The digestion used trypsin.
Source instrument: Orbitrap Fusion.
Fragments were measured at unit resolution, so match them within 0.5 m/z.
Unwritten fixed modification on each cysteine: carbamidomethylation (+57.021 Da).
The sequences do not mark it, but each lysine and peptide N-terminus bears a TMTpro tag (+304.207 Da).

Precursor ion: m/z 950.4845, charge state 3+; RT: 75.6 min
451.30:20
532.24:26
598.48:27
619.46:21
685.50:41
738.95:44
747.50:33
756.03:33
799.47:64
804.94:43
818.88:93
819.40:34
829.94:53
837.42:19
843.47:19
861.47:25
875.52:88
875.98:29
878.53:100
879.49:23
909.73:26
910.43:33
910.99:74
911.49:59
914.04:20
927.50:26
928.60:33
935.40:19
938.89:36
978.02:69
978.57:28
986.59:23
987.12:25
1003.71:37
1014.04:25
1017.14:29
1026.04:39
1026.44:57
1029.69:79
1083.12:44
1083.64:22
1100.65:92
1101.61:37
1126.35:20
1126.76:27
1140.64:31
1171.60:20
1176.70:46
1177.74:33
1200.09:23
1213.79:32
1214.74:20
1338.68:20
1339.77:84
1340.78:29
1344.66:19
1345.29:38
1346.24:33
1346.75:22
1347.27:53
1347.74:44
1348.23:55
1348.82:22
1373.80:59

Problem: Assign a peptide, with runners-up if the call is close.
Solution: SVQGSDQGLYHCIATENSFK (confidence 0.99)

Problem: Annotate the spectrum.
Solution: 451.30: y1, 598.48: y2, 619.46: b3, 685.50: y3, 738.95: b11++, 756.03: y10++, 799.47: y4, 818.88: b12++, 837.42: y11++, 861.47: b6-NH3, 875.52: b13++, 878.53: b6, 879.49: b6 13C, 910.99: b14++, 928.60: y5, 978.57: a7, 986.59: y14++, 1017.14: b16-H2O++, 1026.44: b16++, 1029.69: y6, 1083.12: b17++, 1100.65: y7, 1101.61: y7 13C, 1126.76: b18++, 1176.70: b9, 1177.74: b9 13C, 1200.09: b19++, 1213.79: y8, 1214.74: y8 13C, 1339.77: b10, 1340.78: b10 13C, 1373.80: y9

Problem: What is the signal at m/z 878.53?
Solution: For m/z 878.53, the assignment is b6: the first 6 residues (SVQGSD), charge 1+.

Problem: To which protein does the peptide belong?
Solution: Semaphorin-3C (SEMA3C, F7HNG1), residues 632 to 651 (other genes whose proteins hold it: 1).

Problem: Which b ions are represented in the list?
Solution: b3, b6, b9, b10, b11, b12, b13, b14, b16, b17, b18 and b19.

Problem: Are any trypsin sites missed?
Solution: No missed cleavages.